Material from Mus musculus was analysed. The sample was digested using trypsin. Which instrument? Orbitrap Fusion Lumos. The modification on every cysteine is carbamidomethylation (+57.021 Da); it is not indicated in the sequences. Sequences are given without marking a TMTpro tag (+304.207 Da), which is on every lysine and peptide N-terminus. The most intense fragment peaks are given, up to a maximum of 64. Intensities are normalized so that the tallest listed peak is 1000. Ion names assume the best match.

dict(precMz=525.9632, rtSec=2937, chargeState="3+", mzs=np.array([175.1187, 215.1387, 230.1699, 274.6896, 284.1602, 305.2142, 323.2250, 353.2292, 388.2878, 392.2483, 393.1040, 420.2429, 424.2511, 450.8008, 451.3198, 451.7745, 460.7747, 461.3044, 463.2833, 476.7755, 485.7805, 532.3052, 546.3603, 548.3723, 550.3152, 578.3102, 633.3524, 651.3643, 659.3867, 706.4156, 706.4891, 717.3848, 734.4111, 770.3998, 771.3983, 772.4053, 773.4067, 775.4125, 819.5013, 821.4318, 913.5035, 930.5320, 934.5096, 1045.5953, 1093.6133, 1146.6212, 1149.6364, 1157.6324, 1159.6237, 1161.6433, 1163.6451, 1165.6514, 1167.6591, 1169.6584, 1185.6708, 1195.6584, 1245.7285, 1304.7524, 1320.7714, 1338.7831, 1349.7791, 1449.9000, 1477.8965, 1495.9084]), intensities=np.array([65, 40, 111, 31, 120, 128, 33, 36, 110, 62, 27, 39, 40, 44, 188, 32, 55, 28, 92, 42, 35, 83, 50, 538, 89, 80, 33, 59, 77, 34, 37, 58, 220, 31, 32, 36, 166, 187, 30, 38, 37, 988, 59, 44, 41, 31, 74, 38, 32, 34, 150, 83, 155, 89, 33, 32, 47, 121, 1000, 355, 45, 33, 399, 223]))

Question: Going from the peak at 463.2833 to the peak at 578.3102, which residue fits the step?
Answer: For a gap of 115.0269, the match is aspartate (D), with residue mass 115.0269.

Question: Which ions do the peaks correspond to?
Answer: {"451.3198": "y_1+ +K", "548.3723": "y_2+ +P", "274.6896": "y_2++", "392.2483": "b_1+ +S", "463.2833": "b_2+ +A", "578.3102": "b_3+ +D", "734.4111": "b_4+ +R", "424.2511": "b_5++ +L", "450.8008": "y_5-H3PO4++", "717.3848": "b_4-NH3+", "930.5320": "b_6-H3PO4+", "550.3152": "a_3+", "706.4156": "a_4+", "305.2142": "intact tag"}

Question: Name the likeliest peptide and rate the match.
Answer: SADRLT[Phospho]PK [secure, 99%]